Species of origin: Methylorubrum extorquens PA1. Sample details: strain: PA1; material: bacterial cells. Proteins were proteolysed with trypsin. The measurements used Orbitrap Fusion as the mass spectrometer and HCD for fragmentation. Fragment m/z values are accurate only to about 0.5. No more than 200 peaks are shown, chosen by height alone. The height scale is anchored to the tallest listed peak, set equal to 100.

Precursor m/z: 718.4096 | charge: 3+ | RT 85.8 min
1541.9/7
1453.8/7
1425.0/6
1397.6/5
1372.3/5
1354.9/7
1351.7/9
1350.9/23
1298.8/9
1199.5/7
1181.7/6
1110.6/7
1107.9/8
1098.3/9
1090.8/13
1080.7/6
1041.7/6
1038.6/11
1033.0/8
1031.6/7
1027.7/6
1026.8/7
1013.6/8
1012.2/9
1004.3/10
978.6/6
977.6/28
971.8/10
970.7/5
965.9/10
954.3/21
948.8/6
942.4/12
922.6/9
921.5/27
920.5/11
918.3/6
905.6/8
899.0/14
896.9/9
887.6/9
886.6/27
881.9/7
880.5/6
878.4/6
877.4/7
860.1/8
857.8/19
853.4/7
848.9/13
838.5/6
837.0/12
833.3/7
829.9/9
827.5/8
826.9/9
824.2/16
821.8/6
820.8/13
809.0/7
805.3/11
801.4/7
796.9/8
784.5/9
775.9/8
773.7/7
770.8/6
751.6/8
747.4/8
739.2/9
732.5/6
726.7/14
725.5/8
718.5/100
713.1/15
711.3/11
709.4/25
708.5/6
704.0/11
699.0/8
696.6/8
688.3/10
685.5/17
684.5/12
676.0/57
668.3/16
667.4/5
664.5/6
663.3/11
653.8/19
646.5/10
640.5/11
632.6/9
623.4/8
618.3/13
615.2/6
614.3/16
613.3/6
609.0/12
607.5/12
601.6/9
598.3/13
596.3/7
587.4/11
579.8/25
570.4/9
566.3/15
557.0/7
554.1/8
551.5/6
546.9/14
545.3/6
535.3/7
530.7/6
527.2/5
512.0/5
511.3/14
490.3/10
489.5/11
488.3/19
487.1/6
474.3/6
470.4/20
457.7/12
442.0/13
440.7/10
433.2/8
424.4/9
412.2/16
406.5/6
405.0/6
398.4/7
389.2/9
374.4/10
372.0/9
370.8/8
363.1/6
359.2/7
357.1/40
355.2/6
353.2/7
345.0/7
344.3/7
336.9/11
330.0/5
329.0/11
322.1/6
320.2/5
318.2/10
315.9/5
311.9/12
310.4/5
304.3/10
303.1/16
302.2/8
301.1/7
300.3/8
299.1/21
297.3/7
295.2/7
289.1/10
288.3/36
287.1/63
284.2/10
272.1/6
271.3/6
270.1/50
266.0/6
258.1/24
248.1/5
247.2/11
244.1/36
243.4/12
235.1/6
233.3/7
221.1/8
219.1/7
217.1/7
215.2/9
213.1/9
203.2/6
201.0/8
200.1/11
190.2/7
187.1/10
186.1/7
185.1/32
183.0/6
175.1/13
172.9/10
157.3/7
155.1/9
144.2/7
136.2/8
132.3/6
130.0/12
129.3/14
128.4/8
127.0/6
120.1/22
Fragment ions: immonium Y (136.2), y1 (175.1), a2 (185.1), b2 (213.1), b3 (270.1), y4 (488.3), b11-H2O(2+) (579.8), y5 (587.4), y12(2+) (676.0), y13(2+) (726.7), y14(2+) (775.9), y15(2+) (857.8), y8 (920.5), y9 (977.6), y9 isotope (978.6), y10 (1090.8), y12 (1350.9), y12 isotope (1351.7)
Match: VLGLGYVTPYLGPVHVIAER
Reliability: 99%
Formula: C102H161N25O26
Monoisotopic mass: 2152.2045 Da
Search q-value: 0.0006